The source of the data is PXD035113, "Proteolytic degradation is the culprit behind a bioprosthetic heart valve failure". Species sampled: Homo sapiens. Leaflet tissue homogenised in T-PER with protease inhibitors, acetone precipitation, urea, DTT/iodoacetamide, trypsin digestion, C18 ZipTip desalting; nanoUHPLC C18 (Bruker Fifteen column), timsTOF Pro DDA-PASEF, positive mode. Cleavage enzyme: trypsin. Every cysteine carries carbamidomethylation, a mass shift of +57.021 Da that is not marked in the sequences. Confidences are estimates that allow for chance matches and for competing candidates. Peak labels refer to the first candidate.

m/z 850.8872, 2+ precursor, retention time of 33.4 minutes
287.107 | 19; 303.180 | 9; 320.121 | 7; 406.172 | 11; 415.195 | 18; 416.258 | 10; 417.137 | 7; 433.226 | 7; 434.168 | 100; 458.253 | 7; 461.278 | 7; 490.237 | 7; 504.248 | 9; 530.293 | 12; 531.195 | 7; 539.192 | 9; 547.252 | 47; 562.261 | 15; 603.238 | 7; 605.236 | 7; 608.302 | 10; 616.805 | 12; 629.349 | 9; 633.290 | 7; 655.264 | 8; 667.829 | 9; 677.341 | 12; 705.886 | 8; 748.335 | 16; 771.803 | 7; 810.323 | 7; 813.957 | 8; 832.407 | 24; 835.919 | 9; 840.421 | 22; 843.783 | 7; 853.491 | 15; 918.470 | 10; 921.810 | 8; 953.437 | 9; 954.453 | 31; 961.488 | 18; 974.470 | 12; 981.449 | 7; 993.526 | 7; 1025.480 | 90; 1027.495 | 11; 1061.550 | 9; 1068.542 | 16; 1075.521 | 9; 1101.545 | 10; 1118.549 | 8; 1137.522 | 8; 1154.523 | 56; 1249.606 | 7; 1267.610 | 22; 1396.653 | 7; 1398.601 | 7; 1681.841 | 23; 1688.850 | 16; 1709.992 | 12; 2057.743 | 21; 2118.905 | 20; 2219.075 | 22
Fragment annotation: 434.168 b4, 1025.480 y8, 1154.523 y9, 547.252 b5, 954.453 y7, 1267.610 y10, 961.488 y8-CH4SO, 677.341 y5, 406.172 a4, 416.258 y3, 303.180 y2, 539.192 internal NYM(ox)N, 1249.606 y10-H2O, 1398.601 b12, 1396.653 y11-H2O
Top hit: (carb)-AGDFLEANYM(ox)NLQR
Estimated confidence: 0.90
Modified residues: carbamylation on the N-terminus and oxidation on M10
Precursor mass error: -1.5 ppm
Share of listed intensity explained: 44%
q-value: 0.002
Precursor neutral mass: 1699.760 Da